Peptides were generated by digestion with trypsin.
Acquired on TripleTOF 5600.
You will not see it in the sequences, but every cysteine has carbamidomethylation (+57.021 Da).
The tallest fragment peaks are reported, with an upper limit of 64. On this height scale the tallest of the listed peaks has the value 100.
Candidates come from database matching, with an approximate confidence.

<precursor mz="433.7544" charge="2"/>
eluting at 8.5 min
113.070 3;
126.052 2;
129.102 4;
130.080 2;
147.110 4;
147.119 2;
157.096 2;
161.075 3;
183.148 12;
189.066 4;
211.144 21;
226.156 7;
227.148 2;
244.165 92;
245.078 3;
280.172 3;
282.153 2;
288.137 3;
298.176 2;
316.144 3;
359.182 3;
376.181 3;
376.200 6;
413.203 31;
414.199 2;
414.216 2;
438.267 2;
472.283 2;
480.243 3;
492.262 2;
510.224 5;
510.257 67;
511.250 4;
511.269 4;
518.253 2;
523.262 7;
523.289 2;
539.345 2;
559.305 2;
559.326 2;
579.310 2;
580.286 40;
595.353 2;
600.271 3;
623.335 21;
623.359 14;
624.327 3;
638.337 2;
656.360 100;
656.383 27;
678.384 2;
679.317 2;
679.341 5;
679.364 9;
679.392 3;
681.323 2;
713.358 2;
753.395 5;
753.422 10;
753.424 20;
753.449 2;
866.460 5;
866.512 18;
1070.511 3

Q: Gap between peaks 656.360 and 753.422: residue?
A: The separation is 97.062, consistent with proline (P) at residue mass 97.053.

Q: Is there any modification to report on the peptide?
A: No, none.

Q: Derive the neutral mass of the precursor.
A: (m/z − 1.00728) × 2 = 865.494 Da.

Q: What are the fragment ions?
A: 147.110 [y1] | 244.165 [y2] | 472.283 [y4] | 559.305 [y5] | 656.360 [y6] | 753.422 [y7] | 211.144 [b2] | 623.335 [b6] | 129.102 [y1-18] | 226.156 [y2-18] | 183.148 [a2] | 298.176 [PSL internal] | 413.203 [PSLD internal] | 510.257 [PPSLD internal]

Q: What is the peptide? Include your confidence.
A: LPPSLDPK
Match probability: 0.99

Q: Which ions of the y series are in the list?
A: y1, y2, y4, y5, y6 and y7.

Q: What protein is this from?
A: SHSP domain-containing protein (A0A0K0DVE0), residues 80 to 87.

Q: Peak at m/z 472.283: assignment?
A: The ion y4 gives the peak at m/z 472.283; it corresponds to the last 4 residues (LDPK), charge 1+.

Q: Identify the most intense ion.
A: m/z 656.360 is y6: the last 6 residues (PSLDPK), charge 1+.